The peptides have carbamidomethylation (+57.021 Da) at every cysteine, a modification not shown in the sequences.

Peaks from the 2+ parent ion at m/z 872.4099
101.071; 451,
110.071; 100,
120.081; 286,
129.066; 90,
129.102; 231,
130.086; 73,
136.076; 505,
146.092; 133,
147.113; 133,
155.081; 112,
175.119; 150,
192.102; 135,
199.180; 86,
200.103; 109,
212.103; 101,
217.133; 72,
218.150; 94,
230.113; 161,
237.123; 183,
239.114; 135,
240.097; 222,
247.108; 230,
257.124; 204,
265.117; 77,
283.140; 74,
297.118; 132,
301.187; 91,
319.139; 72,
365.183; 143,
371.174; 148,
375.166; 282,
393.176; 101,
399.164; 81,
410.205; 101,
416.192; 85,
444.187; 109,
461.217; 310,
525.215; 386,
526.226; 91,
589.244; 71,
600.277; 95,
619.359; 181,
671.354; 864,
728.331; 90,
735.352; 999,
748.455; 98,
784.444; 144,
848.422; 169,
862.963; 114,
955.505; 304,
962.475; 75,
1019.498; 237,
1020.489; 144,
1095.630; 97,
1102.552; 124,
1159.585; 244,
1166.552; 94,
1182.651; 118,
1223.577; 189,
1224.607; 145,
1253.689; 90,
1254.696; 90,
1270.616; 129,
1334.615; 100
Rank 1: YTQQGFGNLPICM(+15.99)AK 0.99
Mods: oxidation on M13
Theoretical neutral mass: 1742.8120 Da
Explained intensity: 61%
Backbone bonds with an ion: 10 of 14
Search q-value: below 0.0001
Protein match: Monofunctional C1-tetrahydrofolate synthase, mitochondrial (MTHFD1L, Q6UB35)
Stretches of unproven order: Y1-T2, G5-F6, N8-L9, P10-I11
Peaks accounted for:
immonium Q	101.071
immonium F	120.081
y(1)-H2O	129.102
y(1)-NH3	130.086
immonium Y	136.076
y(1)	147.113
y(2)	218.150
a(2)	237.123
b(2)-H2O	247.108
b(2)	265.117
y(3)-CH4SO	301.187
int(FGN)	319.139
y(3)	365.183
int(PIC)	371.174
b(3)-H2O	375.166
b(3)	393.176
y(4)-CH4SO	461.217
y(4)	525.215
int(PICM(+15.99)A)	589.244
y(6)-CH4SO	671.354
y(6)	735.352
y(9)-CH4SO	955.505
y(8)	962.475
y(9)	1019.498
y(11)-CH4SO	1159.585
y(11)	1223.577
y(12)-NH3	1334.615

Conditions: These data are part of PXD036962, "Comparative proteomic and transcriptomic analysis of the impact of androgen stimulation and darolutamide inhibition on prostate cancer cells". The sample derives from Homo sapiens. Sample conditions: strain: VCaP; material: prostate cancer cell line. Proteolysis was carried out with trypsin. These are HCD spectra acquired on Q Exactive Plus.